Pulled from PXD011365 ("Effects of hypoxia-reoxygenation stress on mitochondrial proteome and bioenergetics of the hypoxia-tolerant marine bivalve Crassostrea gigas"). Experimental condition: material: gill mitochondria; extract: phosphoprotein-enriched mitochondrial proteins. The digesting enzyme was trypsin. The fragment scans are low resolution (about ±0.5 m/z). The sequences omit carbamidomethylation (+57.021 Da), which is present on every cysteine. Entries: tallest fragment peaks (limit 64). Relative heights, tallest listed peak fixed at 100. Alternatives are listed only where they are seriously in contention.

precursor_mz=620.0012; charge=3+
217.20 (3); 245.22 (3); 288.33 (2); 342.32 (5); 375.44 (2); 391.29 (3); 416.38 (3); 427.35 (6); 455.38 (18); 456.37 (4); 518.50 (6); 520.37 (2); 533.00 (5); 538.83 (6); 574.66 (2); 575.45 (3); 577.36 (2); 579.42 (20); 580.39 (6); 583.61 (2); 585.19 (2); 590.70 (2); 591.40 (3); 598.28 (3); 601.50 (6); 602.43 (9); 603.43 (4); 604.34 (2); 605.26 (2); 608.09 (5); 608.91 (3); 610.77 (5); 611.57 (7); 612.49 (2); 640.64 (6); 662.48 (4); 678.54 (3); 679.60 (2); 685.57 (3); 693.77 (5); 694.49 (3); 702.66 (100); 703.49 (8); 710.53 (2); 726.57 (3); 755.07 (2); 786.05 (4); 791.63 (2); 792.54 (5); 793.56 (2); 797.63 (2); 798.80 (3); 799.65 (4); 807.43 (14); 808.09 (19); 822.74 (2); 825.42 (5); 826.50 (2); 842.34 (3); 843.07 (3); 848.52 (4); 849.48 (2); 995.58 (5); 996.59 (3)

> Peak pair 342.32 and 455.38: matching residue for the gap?
That is a gap of 113.06, so it matches leucine or isoleucine (L/I) (residue mass 113.08).

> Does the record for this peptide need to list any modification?
Modifications to report: none.

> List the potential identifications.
{"MLPIPGTDLQNVYQLR": "99%"}

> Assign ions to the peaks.
- 702.66: y12 2+
- 579.42: y4
- 455.38: b4
- 807.43: y14 2+ or b8-H2O
- 580.39: y4 isotope
- 792.54: y6
- 825.42: b8
- 342.32: b3
- 456.37: b4 isotope
- 678.54: y5
- 416.38: y3
- 245.22: b2
- 217.20: a2
- 793.56: y6 isotope
- 288.33: y2
- 710.53: b7
- 826.50: b8 isotope

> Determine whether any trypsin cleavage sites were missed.
No site was missed.